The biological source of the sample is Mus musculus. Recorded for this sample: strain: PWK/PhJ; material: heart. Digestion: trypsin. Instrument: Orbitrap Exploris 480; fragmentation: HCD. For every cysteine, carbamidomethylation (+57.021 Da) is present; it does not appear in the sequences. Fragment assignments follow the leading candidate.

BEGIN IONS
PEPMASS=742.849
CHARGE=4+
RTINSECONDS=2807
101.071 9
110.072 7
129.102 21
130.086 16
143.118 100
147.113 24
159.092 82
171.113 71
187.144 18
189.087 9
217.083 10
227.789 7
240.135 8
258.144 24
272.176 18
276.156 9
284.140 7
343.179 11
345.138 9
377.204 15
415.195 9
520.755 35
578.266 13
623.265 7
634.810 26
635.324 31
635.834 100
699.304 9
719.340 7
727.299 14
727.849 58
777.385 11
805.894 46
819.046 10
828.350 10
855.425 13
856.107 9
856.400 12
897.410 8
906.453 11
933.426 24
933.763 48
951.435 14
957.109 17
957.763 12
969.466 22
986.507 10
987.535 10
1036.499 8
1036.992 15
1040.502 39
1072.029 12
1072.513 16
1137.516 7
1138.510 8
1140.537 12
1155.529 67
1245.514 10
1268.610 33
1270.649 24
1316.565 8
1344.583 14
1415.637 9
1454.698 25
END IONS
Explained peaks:
  101.071 Q immonium
  110.072 H immonium
  129.102 y1-H2O
  130.086 y1-NH3
  143.118 a2
  147.113 y1
  159.092 W immonium
  171.113 b2
  189.087 int. SE-CO
  217.083 int. SE
  240.135 b3-H2O
  258.144 b3
  276.156 y2
  343.179 int. GVW
  345.138 int. SEQ
  377.204 y3
  415.195 int. WID
  520.755 y9++
  578.266 y10++
  634.810 y11++
  699.304 b14-H2O++
  719.340 y12-NH3++
  727.849 y12++
  777.385 y13++
  805.894 y14++
  855.425 y15++
  897.410 b9
  933.426 y25+++
  933.763 y25+++ isotope
  957.109 y26+++
  969.466 y8
  1036.499 y18++
  1036.992 y18++ isotope
  1040.502 y9
  1137.516 y10-H2O
  1138.510 y10-NH3
  1140.537 y20++
  1155.529 y10
  1268.610 y11
  1415.637 b14
  1454.698 y12
Peptide call: VASEQSSHATCTVGVWIDAGSRYETEK [confident]
Mods: only the fixed ones
Chemical formula: C125H194N36O46S
Cleavages seen: 16 of 26
Protein: Cytochrome b-c1 complex subunit 1, mitochondrial (Uqcrc1, Q9CZ13)
Protein positions: 59-85
Precursor neutral mass: 2967.367 Da
Order taken from the database: E4-S7, H8-A9, T10-T12, G20-E24